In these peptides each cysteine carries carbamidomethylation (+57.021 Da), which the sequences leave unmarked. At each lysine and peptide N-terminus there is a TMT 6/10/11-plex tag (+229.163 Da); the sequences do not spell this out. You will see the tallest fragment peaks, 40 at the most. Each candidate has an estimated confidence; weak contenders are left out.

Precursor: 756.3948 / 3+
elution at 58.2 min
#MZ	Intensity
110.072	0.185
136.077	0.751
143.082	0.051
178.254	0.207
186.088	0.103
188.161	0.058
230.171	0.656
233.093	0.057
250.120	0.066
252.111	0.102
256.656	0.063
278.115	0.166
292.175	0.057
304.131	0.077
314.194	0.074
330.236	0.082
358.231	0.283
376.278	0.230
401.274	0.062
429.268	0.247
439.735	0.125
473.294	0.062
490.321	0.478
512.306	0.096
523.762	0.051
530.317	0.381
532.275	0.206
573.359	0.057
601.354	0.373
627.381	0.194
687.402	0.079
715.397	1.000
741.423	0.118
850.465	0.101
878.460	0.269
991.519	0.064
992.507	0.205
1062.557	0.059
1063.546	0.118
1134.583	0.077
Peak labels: H immonium 110.072 | Y immonium 136.077 | AA internal 143.082 | AN internal 186.088 | whole tag 230.171 | NY-CO internal 250.120 | NH internal 252.111 | NY internal 278.115 | y(3)++ 314.194 | a(1) 330.236 | b(1) 358.231 | y(1) 376.278 | a(2) 401.274 | b(2) 429.268 | y(2)-NH3 473.294 | y(2) 490.321 | b(3)-H2O 512.306 | b(3) 530.317 | a(4) 573.359 | b(4) 601.354 | y(3) 627.381 | a(5) 687.402 | b(5) 715.397 | y(4) 741.423 | a(6) 850.465 | b(6) 878.460 | y(6) 991.519 | b(7) 992.507 | y(7) 1062.557 | b(8) 1063.546 | b(9) 1134.583
Suggested sequence: QATANYNAAAASYNHNK - 0.99
PTMs: only the fixed ones
Monoisotopic mass: 2266.1496 Da
Precursor mass error: +5.7 ppm
Organism: Desulfitobacterium hafniense
Precursor neutral mass: 2266.163 Da

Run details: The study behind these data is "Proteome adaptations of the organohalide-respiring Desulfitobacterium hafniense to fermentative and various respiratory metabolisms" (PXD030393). Organism: Desulfitobacterium hafniense DCB-2. Recorded for this sample: strain: DCB-2; material: cells; extract: OFF-Gel peptide fraction; fraction: 12. Digestion was done with trypsin. The instrument was Orbitrap Fusion Lumos, and the fragmentation method was HCD.